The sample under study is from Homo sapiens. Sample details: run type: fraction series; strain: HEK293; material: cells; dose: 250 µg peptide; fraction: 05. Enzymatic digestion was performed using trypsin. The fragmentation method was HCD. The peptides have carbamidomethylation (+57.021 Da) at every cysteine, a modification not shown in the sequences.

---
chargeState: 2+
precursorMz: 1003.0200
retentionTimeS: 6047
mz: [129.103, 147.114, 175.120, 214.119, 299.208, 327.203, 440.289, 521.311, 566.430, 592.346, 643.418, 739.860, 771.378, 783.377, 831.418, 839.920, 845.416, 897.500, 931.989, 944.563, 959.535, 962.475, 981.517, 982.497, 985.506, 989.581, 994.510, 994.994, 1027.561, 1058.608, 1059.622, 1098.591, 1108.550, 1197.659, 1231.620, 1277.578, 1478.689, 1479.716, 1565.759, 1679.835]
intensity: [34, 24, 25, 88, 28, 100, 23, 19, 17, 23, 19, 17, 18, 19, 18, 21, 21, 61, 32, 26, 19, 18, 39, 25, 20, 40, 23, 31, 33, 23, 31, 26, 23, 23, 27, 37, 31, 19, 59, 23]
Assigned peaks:
m/z 147.114: y1 +K
m/z 521.311: y5
m/z 592.346: y6 +A
m/z 897.500: y9 +PAH
m/z 739.860: y16 2+
m/z 1565.759: y17 +S
m/z 783.377: y17 2+
m/z 839.920: y18 2+ +L
m/z 931.989: y20 2+ +AL
m/z 214.119: b2 +(+43.01)-VA
m/z 327.203: b3 +L
m/z 440.289: b4 +L
m/z 1108.550: b12
m/z 771.378: b17 2+
m/z 129.103: y1-H2O
m/z 831.418: y18-NH3 2+
m/z 299.208: a3
m/z 994.510: p-NH3 2+
Peptide: (+43.01)-VALLSGGGSGHEPAHAGFIGK 0.99
Modified residues: carbamylation on the N-terminus; Theoretical neutral mass: 2004.0177 Da; Mass error: +3.9 ppm; Intensity explained: 52%; Backbone bonds with an ion: 10 of 20